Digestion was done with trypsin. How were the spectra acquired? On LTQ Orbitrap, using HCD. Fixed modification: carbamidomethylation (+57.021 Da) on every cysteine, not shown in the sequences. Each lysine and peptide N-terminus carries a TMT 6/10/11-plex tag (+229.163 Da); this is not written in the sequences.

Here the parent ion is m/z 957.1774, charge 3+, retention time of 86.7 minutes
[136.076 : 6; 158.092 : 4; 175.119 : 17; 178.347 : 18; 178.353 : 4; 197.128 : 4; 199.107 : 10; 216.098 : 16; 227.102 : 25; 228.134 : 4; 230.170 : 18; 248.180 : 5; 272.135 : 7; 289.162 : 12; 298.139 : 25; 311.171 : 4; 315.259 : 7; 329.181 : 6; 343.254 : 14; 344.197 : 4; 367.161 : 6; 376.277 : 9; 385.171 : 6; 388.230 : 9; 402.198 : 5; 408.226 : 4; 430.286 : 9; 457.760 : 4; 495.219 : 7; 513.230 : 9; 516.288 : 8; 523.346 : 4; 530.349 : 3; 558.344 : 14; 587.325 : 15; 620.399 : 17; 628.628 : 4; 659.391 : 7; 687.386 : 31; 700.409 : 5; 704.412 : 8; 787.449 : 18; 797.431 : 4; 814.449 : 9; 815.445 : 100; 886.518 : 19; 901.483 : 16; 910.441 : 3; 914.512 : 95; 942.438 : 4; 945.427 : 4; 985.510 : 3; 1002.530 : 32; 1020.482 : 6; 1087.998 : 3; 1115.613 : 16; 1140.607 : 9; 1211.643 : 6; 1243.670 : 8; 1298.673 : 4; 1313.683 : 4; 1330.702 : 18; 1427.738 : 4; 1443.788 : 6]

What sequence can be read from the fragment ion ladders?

Precursor m/z 957.1774 at 3+ works out to 2868.510 Da neutral mass.

From a start of water plus a proton (19.018), the y ions read from the C-terminal end:
y1 175.119: +156.101 = R
y2 289.162: +114.043 = N
y3 388.230: +99.068 = V
y4 516.288: +128.058 = Q
y5 587.325: +71.037 = A
y6 700.409: +113.084 = L/I
y7 814.449: +114.040 = N
y8 901.483: +87.034 = S
y9 1002.530: +101.047 = T
y10 1115.613: +113.083 = L/I
y11 1243.670: +128.057 = Q
y12 1330.702: +87.032 = S
y13 1443.788: +113.086 = L/I
Whole peptide (MH+) minus the last y ion: 1425.73 = a stretch that the mass alone does not identify

b series, read from the N-terminus, starting from a proton (1.007):
b1 343.254: +342.247 = L/I with the terminal +229.16
b2 430.286: +87.032 = S
b3 558.344: +128.058 = Q
b4 687.386: +129.042 = E
b5 815.445: +128.059 = Q
b6 914.512: +99.067 = V
b8 1140.607: +226.095 = maybe E + P; order not shown
b9 1211.643: +71.036 = A
b10 1298.673: +87.030 = S

Joining the ladders at b 1298.673 and y 1443.788: 128.06 = Q

What the steps support is LSQEQV(226.095 Da)ASQLSQLTSNLAQVNR; they leave the rest open. Mass does not tell L from I, so L stands for either.

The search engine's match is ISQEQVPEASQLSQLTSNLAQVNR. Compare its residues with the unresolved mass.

226.095: PE, 226.095 by calculation
Its calculated mass is 2868.514 Da, and the precursor gives 2868.510.

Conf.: 99%
Peak annotations:
m/z 158.092: y1-NH3
m/z 175.119: y1
m/z 197.128: VP internal
m/z 199.107: PE-CO internal
m/z 216.098: SQ internal
m/z 227.102: PE internal
m/z 228.134: QV internal
m/z 230.170: cleaved tag
m/z 272.135: y2-NH3
m/z 289.162: y2
m/z 298.139: PEA internal
m/z 311.171: SQL-H2O internal
m/z 315.259: a1
m/z 329.181: SQL internal
m/z 343.254: b1
m/z 385.171: PEAS internal
m/z 388.230: y3
m/z 430.286: b2
m/z 513.230: PEASQ internal
m/z 516.288: y4
m/z 530.349: a3
m/z 558.344: b3
m/z 587.325: y5
m/z 659.391: a4
m/z 687.386: b4
m/z 700.409: y6
m/z 787.449: a5
m/z 797.431: b5-H2O
m/z 814.449: y7
m/z 815.445: b5
m/z 886.518: a6
m/z 901.483: y8
m/z 914.512: b6
m/z 985.510: y9-NH3
m/z 1002.530: y9
m/z 1115.613: y10
m/z 1140.607: b8
m/z 1211.643: b9
m/z 1243.670: y11
m/z 1298.673: b10
m/z 1313.683: y12-NH3
m/z 1330.702: y12
m/z 1443.788: y13